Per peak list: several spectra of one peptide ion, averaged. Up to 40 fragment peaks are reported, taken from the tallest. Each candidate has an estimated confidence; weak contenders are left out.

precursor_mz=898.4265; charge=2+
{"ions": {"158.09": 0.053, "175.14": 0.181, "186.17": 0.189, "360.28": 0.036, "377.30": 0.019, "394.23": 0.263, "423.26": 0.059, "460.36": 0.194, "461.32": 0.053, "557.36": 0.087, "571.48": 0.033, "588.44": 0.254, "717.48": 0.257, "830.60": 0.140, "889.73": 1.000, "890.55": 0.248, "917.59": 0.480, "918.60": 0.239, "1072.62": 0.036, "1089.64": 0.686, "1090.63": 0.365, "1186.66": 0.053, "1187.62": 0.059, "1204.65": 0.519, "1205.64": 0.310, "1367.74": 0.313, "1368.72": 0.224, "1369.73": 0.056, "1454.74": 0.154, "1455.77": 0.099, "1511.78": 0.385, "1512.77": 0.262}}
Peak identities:
175.14	y1
186.17	b2
460.36	y4
461.32	y4 M+1
571.48	y5-17
588.44	y5
717.48	y6
830.60	y7
889.73	parent-18^2
917.59	y8
918.60	y8 M+1
1072.62	y10-17
1089.64	y10
1090.63	y10 M+1
1186.66	y11-18
1187.62	y11-17
1204.65	y11
1205.64	y11 M+1
1367.74	y12
1368.72	y12 M+1
1454.74	y13
1455.77	y13 M+1
1511.78	y14
1512.77	y14 M+1
Call: QGVGSYDGDSLEQTIAR
Chance of being right: 99%
Mods: none
Calculated monoisotopic mass: 1794.8384 Da
Explained intensity: 89%
Stretches of unproven order: Q1-G2, G8-D9, T14-A16

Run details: Source species: Zea mays. The data were collected using HCD fragmentation. Fragments were measured at unit resolution, so match them within 0.5 m/z.